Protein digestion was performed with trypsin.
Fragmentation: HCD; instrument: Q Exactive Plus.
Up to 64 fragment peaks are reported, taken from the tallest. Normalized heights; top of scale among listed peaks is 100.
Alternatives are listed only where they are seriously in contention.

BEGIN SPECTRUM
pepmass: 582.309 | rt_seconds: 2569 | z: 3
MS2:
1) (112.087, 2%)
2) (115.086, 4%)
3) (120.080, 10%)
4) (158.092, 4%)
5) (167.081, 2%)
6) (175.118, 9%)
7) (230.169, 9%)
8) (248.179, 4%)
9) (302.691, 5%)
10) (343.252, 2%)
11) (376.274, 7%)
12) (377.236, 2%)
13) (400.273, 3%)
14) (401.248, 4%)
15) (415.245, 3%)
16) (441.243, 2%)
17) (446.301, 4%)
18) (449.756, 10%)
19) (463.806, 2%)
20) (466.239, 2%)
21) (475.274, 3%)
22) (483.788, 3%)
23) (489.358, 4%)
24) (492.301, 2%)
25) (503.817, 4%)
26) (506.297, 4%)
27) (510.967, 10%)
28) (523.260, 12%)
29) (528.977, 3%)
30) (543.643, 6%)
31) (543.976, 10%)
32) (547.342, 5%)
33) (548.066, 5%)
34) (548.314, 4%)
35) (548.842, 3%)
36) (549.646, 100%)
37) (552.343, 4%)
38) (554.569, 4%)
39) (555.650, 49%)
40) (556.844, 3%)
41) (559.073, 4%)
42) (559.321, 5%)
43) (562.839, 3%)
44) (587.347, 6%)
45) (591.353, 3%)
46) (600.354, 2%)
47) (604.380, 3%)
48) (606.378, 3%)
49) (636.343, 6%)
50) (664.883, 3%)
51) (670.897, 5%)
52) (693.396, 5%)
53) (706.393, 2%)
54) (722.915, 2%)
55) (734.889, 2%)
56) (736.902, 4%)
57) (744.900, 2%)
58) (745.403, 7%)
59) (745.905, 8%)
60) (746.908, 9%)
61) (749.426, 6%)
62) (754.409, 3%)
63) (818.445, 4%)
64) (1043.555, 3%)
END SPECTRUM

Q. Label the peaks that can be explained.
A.
549.646,parent-H3PO4 3+
523.260,y_5
449.756,b_6-H3PO4 2+
120.080,immonium F
230.169,intact tag
175.118,y_1
587.347,b_3-NH3
636.343,y_6
749.426,y_7
302.691,b_3 2+
693.396,b_11-H3PO4 2+
506.297,b_7-H3PO4 2+
818.445,y_8-H3PO4
158.092,y_1-NH3
1043.555,y_10-H3PO4
415.245,b_5 2+
591.353,b_9-H3PO4 2+
562.839,b_8-H3PO4 2+
664.883,b_10-H3PO4 2+
112.087,immonium R-NH3
466.239,y_4
377.236,b_1

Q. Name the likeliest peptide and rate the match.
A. [TMT6plex]-FARPQS[Phospho]LIGFGSR
ID confidence: 99%
Lower-ranked matches: -

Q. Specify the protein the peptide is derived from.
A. Dedicator of cytokinesis protein 10 isoform X1 (dock10, A0AB40ECN0), residues 1348 to 1360.

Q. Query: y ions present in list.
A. y1, y4, y5, y6 and y7.

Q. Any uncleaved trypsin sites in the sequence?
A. No missed sites.

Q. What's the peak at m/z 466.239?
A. Identity of m/z 466.239: y_4 - the last 4 residues (FGSR), charge 1+.